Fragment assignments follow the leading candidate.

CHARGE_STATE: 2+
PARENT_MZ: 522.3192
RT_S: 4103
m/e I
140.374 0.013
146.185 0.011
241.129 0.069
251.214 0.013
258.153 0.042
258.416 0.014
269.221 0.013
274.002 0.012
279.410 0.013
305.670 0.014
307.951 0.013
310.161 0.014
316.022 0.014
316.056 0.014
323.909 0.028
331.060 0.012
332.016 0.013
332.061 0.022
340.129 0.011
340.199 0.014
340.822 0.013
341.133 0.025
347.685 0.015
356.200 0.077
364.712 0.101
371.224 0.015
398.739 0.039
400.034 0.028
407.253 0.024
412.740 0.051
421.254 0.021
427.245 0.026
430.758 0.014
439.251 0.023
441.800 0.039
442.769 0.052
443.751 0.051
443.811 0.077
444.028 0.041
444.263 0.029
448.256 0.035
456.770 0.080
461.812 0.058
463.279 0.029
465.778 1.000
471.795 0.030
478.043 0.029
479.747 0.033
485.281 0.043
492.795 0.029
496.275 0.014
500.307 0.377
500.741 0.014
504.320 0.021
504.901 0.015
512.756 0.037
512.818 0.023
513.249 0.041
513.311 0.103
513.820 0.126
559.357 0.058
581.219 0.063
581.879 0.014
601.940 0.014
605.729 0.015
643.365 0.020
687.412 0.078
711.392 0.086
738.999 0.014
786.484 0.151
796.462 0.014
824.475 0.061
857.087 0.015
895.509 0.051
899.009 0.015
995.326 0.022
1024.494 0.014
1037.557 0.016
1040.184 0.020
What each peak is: y5 (559.357); y6 (687.412); y7 (786.484); y8++ (471.795); b2 (258.153); b4 (485.281); b6++ (364.712); b7++ (421.254); b8++ (456.770); y8-NH3++ (463.279); b2-NH3 (241.129); b3-NH3 (340.199); b6-NH3 (711.392); b6-NH3++ (356.200); b7-NH3 (824.475); b7-NH3++ (412.740); b8-NH3 (895.509); b8-NH3++ (448.256); precursor-H2O++ (513.311)
Sequence: TRVQSRLAL 99%
Calculated mass: 1042.6247 Da; Mass error: -0.8 ppm; Intensity explained: 29%; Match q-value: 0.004; Protein's organism: Homo sapiens; Measured neutral mass: 1042.624 Da; Order not shown by the fragments: S5-R6

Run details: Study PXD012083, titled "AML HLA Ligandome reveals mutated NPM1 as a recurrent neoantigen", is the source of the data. Biological source: Homo sapiens. Note that the peptides were measured with no protease digestion. Fragment ions were generated by CID.